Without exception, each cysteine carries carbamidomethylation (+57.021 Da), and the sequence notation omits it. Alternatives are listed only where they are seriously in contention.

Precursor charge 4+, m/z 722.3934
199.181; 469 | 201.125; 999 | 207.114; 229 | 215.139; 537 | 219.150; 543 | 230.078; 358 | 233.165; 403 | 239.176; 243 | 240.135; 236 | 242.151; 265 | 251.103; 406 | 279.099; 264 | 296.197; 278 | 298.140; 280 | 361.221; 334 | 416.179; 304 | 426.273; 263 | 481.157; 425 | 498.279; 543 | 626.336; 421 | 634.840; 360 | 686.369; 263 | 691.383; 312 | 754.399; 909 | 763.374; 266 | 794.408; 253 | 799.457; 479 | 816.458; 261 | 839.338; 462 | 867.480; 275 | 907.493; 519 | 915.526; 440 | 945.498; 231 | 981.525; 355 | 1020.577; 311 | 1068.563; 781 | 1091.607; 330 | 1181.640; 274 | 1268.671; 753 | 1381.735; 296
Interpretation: LEKLDSLLSDYDILSLSNIQQHSVR
How sure: very high
Molecular formula: C126H208N34O43
Calculated monoisotopic mass: 2885.5135 Da
Error: +10.7 ppm
Intensity explained: 56%
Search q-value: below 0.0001
Protein: Disintegrin and metalloproteinase domain-containing protein 17 (ADAM17, P78536)
Neutral mass: 2885.544 Da
Identified fragments: 361.221 = y3; 498.279 = y4; 626.336 = y5; 754.399 = y6; 867.480 = y7; 981.525 = y8; 1068.563 = y9; 1181.640 = y10; 1268.671 = y11; 634.840 = y11 2+; 691.383 = y12 2+; 686.369 = b6; 799.457 = b7; 215.139 = a2; 201.125 = internal-SL; 242.151 = internal-IQ; 251.103 = internal-DY-CO; 279.099 = internal-DY; 481.157 = internal-SDYD

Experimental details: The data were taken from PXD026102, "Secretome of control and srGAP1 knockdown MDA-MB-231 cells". The analysed material came from Homo sapiens. The protease here was trypsin. The instrument in this experiment was Q Exactive HF.